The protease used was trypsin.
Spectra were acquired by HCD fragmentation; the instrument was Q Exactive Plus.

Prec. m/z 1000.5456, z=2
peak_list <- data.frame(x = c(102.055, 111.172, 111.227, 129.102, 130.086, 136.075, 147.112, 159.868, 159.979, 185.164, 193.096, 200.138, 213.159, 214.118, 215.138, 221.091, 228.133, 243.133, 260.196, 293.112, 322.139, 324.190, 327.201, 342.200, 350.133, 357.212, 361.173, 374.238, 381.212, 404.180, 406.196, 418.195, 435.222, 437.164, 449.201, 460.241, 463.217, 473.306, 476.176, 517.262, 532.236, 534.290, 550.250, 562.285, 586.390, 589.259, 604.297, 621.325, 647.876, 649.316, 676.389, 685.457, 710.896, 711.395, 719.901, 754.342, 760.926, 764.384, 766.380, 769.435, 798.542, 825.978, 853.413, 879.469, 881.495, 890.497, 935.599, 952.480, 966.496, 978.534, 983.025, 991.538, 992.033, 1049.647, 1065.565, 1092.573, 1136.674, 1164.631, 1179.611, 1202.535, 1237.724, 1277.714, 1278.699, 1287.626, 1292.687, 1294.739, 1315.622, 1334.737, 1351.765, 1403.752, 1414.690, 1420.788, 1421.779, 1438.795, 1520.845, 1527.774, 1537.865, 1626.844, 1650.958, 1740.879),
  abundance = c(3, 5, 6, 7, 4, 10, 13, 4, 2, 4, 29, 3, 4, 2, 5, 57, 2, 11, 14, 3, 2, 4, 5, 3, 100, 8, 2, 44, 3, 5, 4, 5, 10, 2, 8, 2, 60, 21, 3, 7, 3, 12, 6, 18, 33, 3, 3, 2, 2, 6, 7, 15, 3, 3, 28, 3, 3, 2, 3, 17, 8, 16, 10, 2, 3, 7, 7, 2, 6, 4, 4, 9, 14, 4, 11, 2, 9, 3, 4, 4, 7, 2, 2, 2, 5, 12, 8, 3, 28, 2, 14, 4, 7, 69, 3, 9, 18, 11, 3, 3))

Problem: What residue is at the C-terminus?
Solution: Lysine, i.e. K.

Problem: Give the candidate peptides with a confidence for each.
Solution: GYELVSGGTSNHLVLVNLK, 99%

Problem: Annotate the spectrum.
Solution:
m/z 102.06: immonium E
m/z 129.10: y1-H2O
m/z 130.09: y1-NH3
m/z 136.08: immonium Y
m/z 147.11: y1
m/z 185.16: LV-CO internal
m/z 193.10: a2
m/z 200.14: NL-CO internal
m/z 213.16: LV internal
m/z 214.12: VN internal
m/z 215.14: EL-CO internal
m/z 221.09: b2
m/z 228.13: NL internal
m/z 243.13: EL internal
m/z 260.20: y2
m/z 293.11: YE internal
m/z 322.14: a3
m/z 324.19: ELV-H2O internal
m/z 327.20: LVN internal
m/z 342.20: ELV internal
m/z 350.13: b3
m/z 357.21: y3-NH3
m/z 374.24: y3
m/z 406.20: YEL internal
m/z 435.22: a4
m/z 463.22: b4
m/z 473.31: y4
m/z 534.29: a5
m/z 562.29: b5
m/z 586.39: y5
m/z 621.33: a6
m/z 647.88: y12^2
m/z 649.32: b6
m/z 676.39: y13^2
m/z 685.46: y6
m/z 710.90: y14-H2O^2
m/z 711.40: y14-H2O^2 iso1
m/z 719.90: y14^2
m/z 760.93: y15-NH3^2
m/z 764.38: b15^2
m/z 769.44: y15^2
m/z 798.54: y7
m/z 825.98: y16^2
m/z 881.50: y17-H2O^2
m/z 890.50: y17^2
m/z 935.60: y8
m/z 991.54: prec-H2O^2
m/z 992.03: prec-NH3^2
m/z 1049.65: y9
m/z 1136.67: y10
m/z 1202.54: b12
m/z 1237.72: y11
m/z 1277.71: y12-NH3
m/z 1287.63: a13
m/z 1294.74: y12
m/z 1315.62: b13
m/z 1334.74: y13-NH3
m/z 1351.77: y13
m/z 1414.69: b14
m/z 1420.79: y14-H2O
m/z 1421.78: y14-NH3
m/z 1438.80: y14
m/z 1520.85: y15-NH3
m/z 1527.77: b15
m/z 1537.87: y15
m/z 1626.84: b16
m/z 1650.96: y16
m/z 1740.88: b17